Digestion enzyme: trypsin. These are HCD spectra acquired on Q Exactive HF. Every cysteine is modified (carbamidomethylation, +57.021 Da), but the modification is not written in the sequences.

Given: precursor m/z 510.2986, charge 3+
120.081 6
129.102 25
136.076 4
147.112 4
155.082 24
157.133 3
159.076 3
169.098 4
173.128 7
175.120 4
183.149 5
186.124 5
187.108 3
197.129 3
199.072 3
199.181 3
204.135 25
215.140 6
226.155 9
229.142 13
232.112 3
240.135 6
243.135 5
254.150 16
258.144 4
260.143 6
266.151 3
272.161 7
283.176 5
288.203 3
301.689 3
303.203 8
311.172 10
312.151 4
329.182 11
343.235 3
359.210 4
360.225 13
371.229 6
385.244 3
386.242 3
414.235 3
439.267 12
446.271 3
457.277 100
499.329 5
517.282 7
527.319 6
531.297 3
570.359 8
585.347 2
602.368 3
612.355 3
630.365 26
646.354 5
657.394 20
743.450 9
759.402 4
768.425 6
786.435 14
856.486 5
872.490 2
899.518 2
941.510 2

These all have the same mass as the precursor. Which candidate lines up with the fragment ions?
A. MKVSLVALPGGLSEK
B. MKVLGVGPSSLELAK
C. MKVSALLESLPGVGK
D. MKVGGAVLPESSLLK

C, sequence MKVSALLESLPGVGK. b and y ion matches: 4 for A, 3 for B, 16 for C and 3 for D.

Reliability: 0.99
Fragment annotation:
147.112: y1 +K
204.135: y2 +G
303.203: y3 +V
360.225: y4 +G
457.277: y5 +P
229.142: y5²⁺
570.359: y6 +L
657.394: y7 +S
786.435: y8 +E
899.518: y9 +L
260.143: b2 +MK
359.210: b3 +V
517.282: b5 +SA
630.365: b6 +L
743.450: b7 +L
872.490: b8 +E
129.102: y1-H2O
186.124: y2-H2O
187.108: y2-NH3
768.425: y8-H2O
612.355: b6-H2O
941.510: b9-H2O
602.368: a6
155.082: internal PG
159.076: internal SA
215.140: internal LE-CO
240.135: internal VSA-H2O
243.135: internal LE
254.150: internal PGV
258.144: internal VSA
272.161: internal SAL
311.172: internal PGVG
371.229: internal VSAL
385.244: internal SALL
386.242: internal KVSA